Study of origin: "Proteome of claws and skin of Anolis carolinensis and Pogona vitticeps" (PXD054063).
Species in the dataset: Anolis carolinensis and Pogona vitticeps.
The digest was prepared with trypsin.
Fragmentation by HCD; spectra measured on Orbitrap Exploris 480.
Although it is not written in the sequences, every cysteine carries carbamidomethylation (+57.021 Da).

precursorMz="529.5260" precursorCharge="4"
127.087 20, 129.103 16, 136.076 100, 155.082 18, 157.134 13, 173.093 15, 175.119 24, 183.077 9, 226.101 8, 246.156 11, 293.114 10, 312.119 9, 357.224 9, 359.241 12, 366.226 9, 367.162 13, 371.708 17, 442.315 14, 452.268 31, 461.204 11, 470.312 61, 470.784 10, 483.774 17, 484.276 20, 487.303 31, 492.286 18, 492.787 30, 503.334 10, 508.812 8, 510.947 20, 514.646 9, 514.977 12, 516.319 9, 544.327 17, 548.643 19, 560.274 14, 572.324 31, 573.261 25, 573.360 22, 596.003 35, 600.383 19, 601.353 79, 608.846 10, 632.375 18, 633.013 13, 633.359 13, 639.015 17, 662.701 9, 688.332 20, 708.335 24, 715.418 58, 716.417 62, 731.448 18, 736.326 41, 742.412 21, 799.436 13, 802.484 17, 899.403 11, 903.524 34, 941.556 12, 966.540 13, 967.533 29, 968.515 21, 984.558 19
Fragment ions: 175.12 = y1 +R, 503.33 = y4 +LKS, 632.38 = y5 +E, 731.45 = y6 +V, 366.23 = y6^2, 802.48 = y7 +A, 903.52 = y8 +T, 452.27 = y8^2, 508.81 = y9^2 +I, 544.33 = y10^2 +A, 608.85 = y11^2 +E, 573.26 = b5, 736.33 = b6 +Y, 899.40 = b7 +Y, 357.22 = y6-H2O^2, 708.34 = a6, 136.08 = immonium Y
Interpretation: RTEEGYYEAITAVELKSR
Estimated confidence: firm
Runners-up: none found
Bonds covered: 11 of 17
Protein match: Titin (TTN, A0ABM5EUM0)
Location: 1950-1967
Taxon: Pogona vitticeps
Order not fixed by the main ion series: R1-G5, L15-S17